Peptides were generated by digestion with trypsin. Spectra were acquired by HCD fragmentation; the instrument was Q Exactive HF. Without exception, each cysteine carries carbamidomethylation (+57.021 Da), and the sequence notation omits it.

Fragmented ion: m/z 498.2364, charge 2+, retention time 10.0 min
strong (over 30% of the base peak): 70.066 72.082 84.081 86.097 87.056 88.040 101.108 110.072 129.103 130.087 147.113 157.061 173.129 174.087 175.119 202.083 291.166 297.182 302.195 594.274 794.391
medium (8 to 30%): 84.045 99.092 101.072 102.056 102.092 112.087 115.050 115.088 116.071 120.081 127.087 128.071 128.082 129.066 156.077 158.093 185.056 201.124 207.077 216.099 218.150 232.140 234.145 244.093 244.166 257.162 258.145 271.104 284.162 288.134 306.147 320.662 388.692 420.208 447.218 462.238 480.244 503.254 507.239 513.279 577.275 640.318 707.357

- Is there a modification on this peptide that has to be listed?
  No modifications to list.

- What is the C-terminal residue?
  Lysine, symbol K.

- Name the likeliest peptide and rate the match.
  NSSLSSEGSK [confident]

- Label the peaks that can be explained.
  84.045 [imm(E-H2O)], 84.081 [imm(K-NH3)], 86.097 [imm(L/I)], 87.056 [a1], 101.108 [imm(K)], 102.056 [imm(E)], 129.103 [y1-H2O], 130.087 [y1-NH3], 147.113 [y1], 174.087 [a2], 185.056 [b2-NH3], 202.083 [b2], 234.145 [y2], 271.104 [b3-H2O], 291.166 [y3], 388.692 [y8-H2O^2+], 420.208 [y4], 507.239 [y5], 594.274 [y6], 707.357 [y7], 794.391 [y8]

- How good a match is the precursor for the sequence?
  The theoretical value, m/z 498.2356, yields a relative error of +1.5 ppm.

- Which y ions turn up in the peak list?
  y1, y2, y3, y4, y5, y6, y7 and y8.

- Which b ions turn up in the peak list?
  b2.